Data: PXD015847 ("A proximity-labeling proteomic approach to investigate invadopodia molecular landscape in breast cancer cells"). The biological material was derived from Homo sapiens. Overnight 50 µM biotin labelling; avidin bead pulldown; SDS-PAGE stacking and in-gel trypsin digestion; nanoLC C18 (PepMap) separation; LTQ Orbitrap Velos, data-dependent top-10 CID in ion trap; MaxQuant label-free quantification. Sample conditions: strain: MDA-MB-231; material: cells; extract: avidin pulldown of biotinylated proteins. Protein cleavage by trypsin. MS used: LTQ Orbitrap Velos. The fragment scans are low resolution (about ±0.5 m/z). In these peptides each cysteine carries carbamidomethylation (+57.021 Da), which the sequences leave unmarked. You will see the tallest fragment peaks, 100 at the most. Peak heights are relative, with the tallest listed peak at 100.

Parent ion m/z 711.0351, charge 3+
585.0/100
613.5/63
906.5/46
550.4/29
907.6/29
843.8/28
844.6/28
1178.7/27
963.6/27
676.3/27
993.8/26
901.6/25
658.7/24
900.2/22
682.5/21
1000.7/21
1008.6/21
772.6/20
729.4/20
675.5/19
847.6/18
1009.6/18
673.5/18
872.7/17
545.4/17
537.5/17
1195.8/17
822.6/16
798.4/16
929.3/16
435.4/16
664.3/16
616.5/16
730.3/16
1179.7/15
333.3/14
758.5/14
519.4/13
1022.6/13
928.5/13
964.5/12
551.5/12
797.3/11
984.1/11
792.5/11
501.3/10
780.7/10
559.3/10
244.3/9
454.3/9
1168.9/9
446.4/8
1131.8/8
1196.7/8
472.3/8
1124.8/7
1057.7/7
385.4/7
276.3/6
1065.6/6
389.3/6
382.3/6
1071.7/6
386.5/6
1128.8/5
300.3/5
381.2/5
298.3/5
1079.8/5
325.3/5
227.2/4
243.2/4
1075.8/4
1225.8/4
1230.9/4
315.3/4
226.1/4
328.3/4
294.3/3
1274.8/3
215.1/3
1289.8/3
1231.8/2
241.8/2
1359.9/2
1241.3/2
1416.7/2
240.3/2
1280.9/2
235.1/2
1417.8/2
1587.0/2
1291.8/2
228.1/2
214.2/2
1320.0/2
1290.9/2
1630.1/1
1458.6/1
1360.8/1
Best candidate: no reliable match
Neutral mass: 2130.083 Da